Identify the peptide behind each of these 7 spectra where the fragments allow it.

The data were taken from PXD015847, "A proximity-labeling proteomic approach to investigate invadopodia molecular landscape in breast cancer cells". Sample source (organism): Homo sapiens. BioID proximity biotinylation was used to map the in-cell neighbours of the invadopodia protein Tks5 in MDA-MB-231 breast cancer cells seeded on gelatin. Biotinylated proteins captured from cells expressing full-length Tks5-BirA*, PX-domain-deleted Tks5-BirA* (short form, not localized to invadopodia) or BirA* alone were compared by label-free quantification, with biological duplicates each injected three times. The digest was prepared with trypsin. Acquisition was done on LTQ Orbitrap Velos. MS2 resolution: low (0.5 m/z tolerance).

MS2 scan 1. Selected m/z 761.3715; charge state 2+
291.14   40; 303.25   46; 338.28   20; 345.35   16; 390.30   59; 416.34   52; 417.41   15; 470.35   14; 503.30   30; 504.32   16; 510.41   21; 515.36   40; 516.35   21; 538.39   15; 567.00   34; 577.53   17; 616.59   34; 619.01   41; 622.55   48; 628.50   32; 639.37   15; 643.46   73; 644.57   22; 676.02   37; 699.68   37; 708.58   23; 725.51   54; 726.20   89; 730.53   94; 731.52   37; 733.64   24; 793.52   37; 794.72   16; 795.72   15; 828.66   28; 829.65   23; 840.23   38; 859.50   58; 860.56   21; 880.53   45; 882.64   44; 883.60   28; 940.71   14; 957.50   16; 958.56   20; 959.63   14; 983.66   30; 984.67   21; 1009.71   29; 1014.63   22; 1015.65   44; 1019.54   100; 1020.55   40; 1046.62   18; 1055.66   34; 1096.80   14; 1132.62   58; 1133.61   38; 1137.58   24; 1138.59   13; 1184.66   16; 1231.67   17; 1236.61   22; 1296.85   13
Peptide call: [+27.9949]-YVVLC[+57.0215]ESPQDKR - likely, 75%; something else - long shot, 25%
Annotation: 291.14 b2, 303.25 y2, 390.30 b3, 503.30 b4, 510.41 y8^2+, 567.00 y9^2+, 616.59 y10^2+, 643.46 y5, 644.57 y5 isotope, 730.53 y6, 731.52 y6 isotope, 859.50 y7, 860.56 y7 isotope, 958.56 b8-H2O, 959.63 b8-H2O isotope, 1019.54 y8, 1020.55 y8 isotope, 1132.62 y9, 1133.61 y9 isotope, 1231.67 y10

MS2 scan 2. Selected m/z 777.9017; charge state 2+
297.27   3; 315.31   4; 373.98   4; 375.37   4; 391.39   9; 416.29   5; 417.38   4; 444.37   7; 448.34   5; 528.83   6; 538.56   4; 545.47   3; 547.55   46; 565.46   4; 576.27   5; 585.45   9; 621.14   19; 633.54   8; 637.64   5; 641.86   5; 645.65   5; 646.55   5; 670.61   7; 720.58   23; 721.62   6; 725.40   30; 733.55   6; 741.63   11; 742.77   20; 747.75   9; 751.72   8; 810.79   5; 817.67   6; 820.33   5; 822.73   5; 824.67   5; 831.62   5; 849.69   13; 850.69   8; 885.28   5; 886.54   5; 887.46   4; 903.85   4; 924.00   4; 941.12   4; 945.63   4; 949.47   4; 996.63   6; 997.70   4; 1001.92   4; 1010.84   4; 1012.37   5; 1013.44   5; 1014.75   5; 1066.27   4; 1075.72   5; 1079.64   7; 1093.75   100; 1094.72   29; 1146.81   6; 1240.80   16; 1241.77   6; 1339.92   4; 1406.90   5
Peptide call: QSVFPFESGK[+57.0215]PFK - likely, 70%; something else - long shot, 30%
Annotation: 297.27 b3-H2O, 315.31 b3, 391.39 y3, 444.37 b4-H2O, 547.55 y9^2+, 621.14 y10^2+, 633.54 y5, 670.61 y11^2+, 720.58 y6, 721.62 y6 isotope, 831.62 y7-H2O, 849.69 y7, 850.69 y7 isotope, 996.63 y8, 997.70 y8 isotope, 1075.72 y9-H2O, 1093.75 y9, 1094.72 y9 isotope, 1146.81 b10-H2O, 1240.80 y10, 1241.77 y10 isotope, 1339.92 y11

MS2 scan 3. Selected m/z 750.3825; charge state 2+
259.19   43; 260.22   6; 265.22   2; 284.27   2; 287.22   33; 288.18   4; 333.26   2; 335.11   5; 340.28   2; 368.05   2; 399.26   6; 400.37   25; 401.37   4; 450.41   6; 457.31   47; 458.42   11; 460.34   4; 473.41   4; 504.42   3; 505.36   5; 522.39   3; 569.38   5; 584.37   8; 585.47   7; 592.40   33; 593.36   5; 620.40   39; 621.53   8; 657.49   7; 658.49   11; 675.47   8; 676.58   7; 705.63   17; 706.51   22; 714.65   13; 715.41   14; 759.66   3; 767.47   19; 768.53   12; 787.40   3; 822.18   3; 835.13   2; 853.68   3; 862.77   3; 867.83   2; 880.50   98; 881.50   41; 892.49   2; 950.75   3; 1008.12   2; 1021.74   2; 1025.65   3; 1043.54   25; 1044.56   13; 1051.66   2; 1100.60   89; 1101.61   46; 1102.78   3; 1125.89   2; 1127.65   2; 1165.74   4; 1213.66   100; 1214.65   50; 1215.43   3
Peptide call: [+26.0157]-FLLGYFPWDSTK - very likely, 90%
Stretches of unproven order: F1-L2, P7-W8, S10-K12
Annotation: 259.19 a2, 287.22 b2, 335.11 y3, 400.37 b3, 401.37 b3 isotope, 450.41 y4, 457.31 b4, 458.42 b4 isotope, 522.39 y8^2+, 592.40 a5, 620.40 b5, 621.53 b5 isotope, 715.41 y6-H2O, 767.47 b6, 768.53 b6 isotope, 880.50 y7, 881.50 y7 isotope, 1043.54 y8, 1044.56 y8 isotope, 1100.60 y9, 1101.61 y9 isotope, 1165.74 b9, 1213.66 y10, 1214.65 y10 isotope

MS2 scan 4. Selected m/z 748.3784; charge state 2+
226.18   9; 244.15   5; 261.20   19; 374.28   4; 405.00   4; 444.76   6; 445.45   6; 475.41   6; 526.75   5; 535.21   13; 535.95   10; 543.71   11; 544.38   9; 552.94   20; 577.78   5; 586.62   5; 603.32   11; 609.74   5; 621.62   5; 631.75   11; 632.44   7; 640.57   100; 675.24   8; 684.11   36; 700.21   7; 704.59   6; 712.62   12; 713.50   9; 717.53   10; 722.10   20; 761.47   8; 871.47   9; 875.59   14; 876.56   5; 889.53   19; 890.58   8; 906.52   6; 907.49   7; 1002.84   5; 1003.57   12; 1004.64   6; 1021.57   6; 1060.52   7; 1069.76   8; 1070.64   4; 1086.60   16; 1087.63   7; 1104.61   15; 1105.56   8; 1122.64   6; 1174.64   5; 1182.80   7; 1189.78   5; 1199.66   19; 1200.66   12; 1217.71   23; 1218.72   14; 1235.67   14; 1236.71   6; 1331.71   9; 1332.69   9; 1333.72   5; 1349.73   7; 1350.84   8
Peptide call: ESPLH[+57.0215]GTQNTINK - likely, 75%; something else - long shot, 25%
Annotation: 244.15 y2-NH3, 261.20 y2, 374.28 y3, 475.41 y4, 535.21 y9^2+, 603.32 b5-H2O, 621.62 b5, 640.57 y11^2+, 684.11 y12^2+, 717.53 y6, 761.47 b7-H2O, 875.59 y8, 876.56 y8 isotope, 889.53 b8-H2O, 907.49 b8, 1003.57 b9-H2O, 1021.57 b9, 1069.76 y9, 1070.64 y9 isotope, 1104.61 b10-H2O, 1122.64 b10, 1182.80 y10, 1217.71 b11-H2O, 1235.67 b11, 1236.71 b11 isotope, 1331.71 b12-H2O

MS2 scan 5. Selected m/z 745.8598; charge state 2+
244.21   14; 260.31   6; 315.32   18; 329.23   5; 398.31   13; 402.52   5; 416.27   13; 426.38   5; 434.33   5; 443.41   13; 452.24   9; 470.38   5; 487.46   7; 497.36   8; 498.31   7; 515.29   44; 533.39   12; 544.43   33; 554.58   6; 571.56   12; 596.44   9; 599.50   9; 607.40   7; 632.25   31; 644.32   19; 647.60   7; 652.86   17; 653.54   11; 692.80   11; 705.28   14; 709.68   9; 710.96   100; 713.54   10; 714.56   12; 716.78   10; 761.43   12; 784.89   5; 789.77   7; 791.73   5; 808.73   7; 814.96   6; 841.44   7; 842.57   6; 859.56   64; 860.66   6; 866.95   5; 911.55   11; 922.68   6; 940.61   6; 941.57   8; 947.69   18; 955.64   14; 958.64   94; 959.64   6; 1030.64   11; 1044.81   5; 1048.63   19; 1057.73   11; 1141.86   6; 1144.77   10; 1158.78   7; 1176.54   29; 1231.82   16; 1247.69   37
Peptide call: [+57.0215]-DSSSVVEWTQAPK - likely, 70%; something else - long shot, 30%
Annotation: 244.21 y2, 260.31 b2, 315.32 y3, 329.23 b3-H2O, 416.27 b4-H2O, 426.38 y4-NH3, 434.33 b4, 443.41 y4, 515.29 b5-H2O, 533.39 b5, 544.43 y5, 607.40 y11-H2O^2+, 632.25 b6, 713.54 y6-NH3, 761.43 b7, 859.56 y7, 860.66 y7 isotope, 940.61 y8-H2O, 941.57 y8-NH3, 947.69 b8, 958.64 y8, 959.64 y8 isotope, 1030.64 b9-H2O, 1048.63 b9, 1057.73 y9, 1144.77 y10, 1158.78 b10-H2O, 1176.54 b10, 1231.82 y11, 1247.69 b11

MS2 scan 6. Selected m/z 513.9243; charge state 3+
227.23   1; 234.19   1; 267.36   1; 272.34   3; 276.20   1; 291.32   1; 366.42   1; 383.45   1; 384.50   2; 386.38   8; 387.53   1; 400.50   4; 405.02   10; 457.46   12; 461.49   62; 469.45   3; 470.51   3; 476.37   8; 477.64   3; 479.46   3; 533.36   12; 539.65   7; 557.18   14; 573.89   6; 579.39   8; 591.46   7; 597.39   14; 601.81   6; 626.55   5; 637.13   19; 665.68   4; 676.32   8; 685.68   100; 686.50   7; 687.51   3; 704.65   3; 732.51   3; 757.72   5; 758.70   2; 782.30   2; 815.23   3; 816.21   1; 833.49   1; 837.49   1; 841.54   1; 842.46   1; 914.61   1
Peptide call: [+57.0215]-LPDGYEFKFPNR - toss-up, 40%; something else - toss-up, 60%
Annotation: 272.34 y2-NH3, 386.38 y3, 387.53 y3 isotope, 405.02 y6^2+, 457.46 y11^3+, 469.45 y7^2+, 533.36 y4, 579.39 y9^2+, 626.55 b10^2+, 637.13 y10^2+, 676.32 y11-H2O^2+, 685.68 y11^2+, 732.51 b6

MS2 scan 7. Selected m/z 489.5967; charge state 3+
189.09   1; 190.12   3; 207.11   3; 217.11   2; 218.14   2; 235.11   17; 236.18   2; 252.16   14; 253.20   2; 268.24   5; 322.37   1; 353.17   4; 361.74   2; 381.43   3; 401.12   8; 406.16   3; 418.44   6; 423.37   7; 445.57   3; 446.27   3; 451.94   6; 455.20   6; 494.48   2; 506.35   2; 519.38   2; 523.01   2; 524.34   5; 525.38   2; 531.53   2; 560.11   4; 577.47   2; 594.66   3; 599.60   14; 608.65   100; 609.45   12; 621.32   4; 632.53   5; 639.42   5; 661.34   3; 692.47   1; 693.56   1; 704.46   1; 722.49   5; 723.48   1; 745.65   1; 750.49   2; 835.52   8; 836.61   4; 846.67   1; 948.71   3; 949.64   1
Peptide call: no confident match